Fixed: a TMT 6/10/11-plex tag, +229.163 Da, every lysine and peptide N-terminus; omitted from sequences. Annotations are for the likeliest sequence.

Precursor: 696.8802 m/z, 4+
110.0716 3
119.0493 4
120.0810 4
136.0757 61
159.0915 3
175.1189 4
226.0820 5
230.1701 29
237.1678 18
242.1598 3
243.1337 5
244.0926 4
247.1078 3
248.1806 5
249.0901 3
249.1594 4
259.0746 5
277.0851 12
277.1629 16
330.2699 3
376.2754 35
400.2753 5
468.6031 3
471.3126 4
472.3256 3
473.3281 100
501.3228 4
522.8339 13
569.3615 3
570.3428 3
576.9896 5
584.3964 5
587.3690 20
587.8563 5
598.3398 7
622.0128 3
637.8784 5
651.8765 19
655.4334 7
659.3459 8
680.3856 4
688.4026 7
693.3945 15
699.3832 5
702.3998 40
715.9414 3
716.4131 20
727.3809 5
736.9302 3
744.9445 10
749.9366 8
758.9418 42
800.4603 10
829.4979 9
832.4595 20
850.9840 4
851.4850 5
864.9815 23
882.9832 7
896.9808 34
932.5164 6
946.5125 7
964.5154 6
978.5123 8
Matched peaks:
  376.2754 y1+ +K
  473.3281 y2+ +P
  237.1678 y2++
  587.3690 y3+ +N
  716.4131 y4+ +E
  829.4979 y5+ +L
  400.2753 b2+ +GI
  501.3228 b3+ +T
  522.8339 b5++ +WK
  651.8765 b7++ +EE
  702.3998 b8++ +T
  758.9418 b9++ +L
  832.4595 b10++ +M[+15.9949]
  896.9808 b11++ +E
  978.5123 b12++ +Y
  569.3615 y3-H2O+
  570.3428 y3-NH3+
  699.3832 y4-NH3+
  693.3945 b8-H2O++
  749.9366 b9-H2O++
  226.0820 internal EN-H2O
  243.1337 internal LE
  244.0926 internal EN
  249.0901 internal M[+15.9949]E-CO
  259.0746 internal M[+15.9949]E-H2O
  277.0851 internal M[+15.9949]E
  136.0757 imm. Y
  159.0915 imm. W
  230.1701 cleaved tag
Top hit: GITWKEETLM[+15.9949]EYLENPK
Confidence: confident, 99%
PTMs: oxidation on M10
Theoretical neutral mass: 2783.5024 Da
Precursor error: -3.8 ppm
Share of listed intensity explained: 73%
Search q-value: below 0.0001
Source protein: Cytochrome c (CYCS, P00004)
Residues: 57-73
Observed mass: 2783.492 Da

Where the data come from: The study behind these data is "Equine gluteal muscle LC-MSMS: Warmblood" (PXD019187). Organism(s): Equus caballus. The study asks which molecular changes drive myofibrillar myopathy (MFM) in Warmblood horses. Gluteus medius biopsies from 5 MFM and 4 control Warmblood horses were profiled by TMT10 quantitative proteomics alongside a separate mRNA-seq dataset. Sample details: strain: Warmblood; material: gluteus medius muscle; mixed groups: myofibrillar myopathy and control horses in one TMT10 set; extract: RIPA buffer protein extract, tryptic peptides. Cleavage enzyme: trypsin. Analysis was carried out on Q Exactive HF.